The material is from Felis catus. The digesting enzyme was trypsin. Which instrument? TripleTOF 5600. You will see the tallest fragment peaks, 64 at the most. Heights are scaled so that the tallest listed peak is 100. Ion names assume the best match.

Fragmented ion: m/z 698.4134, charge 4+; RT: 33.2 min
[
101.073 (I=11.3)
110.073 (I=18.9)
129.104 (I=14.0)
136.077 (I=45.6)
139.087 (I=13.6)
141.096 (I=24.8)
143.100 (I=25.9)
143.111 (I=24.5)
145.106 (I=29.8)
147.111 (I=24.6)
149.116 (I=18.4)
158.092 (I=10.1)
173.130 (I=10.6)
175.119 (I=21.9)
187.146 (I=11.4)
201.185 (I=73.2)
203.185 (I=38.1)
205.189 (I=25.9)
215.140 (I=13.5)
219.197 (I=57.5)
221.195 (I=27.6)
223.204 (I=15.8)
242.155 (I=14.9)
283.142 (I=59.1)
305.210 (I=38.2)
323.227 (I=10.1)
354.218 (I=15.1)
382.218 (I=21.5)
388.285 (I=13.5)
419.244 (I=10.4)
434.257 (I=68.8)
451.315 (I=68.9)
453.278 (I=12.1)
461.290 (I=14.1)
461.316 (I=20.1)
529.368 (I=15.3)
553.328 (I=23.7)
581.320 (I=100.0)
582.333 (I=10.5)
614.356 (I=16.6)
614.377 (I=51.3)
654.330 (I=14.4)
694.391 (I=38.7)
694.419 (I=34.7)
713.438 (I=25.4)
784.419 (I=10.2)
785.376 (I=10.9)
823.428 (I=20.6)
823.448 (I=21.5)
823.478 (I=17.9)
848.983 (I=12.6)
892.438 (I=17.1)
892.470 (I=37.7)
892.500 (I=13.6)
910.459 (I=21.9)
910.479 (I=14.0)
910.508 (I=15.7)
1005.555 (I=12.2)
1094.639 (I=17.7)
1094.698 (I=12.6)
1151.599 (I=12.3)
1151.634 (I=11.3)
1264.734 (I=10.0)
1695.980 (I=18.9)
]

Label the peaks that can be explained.
451.315 (y1), 614.377 (y2), 713.438 (y3), 1094.639 (y7), 434.257 (b1), 581.320 (b2), 694.419 (b3), 823.448 (b4), 910.479 (b5), 1151.634 (b7), 892.470 (b5-H2O), 1005.555 (b6-H2O), 553.328 (a2), 136.077 (Y immonium), 305.210 (cleaved tag)

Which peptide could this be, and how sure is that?
1) (+304.21)-EFIESLQLK(+304.21)PGQVVYK(+304.21)	99%

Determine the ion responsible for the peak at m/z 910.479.
m/z 910.479, ion b5, the first 5 residues (EFIES), charge 1+.

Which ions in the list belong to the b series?
b1, b2, b3, b4, b5 and b7.

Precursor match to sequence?
Error -7.7 ppm vs. calculated m/z 698.4188.